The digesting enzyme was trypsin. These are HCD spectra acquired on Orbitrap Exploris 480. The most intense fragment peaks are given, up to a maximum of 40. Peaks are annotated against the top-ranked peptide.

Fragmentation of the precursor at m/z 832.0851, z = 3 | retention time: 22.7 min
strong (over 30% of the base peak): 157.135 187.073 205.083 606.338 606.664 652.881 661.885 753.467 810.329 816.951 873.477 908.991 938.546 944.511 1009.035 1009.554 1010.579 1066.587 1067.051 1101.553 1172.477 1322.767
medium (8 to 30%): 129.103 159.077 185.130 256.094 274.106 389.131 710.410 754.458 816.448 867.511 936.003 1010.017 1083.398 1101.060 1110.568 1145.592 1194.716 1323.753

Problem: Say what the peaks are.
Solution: y2 = 205.08; y12 = 1172.48; b2 = 185.13; b7 = 753.47; b9 = 867.51; b10 = 938.55; b14 = 1322.77; b14^2 = 661.89; b15^2 = 710.41; b17^2 = 816.45; b18^2 = 873.48; b19^2 = 908.99; b20^2 = 944.51; b21^2 = 1009.04; b24^2 = 1145.59; y2-H2O = 187.07; b14-H2O^2 = 652.88; b20-NH3^2 = 936.00; b23-H2O^2 = 1101.06; b23-NH3^2 = 1101.55; a2 = 157.14; int SA = 159.08; int DSA-H2O = 256.09; int DSA = 274.11; int DSAD = 389.13; b17^2+i = 816.95

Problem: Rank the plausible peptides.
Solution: AIADRLLGGAAGKQPPDNAAEDSADA
ID confidence: 99%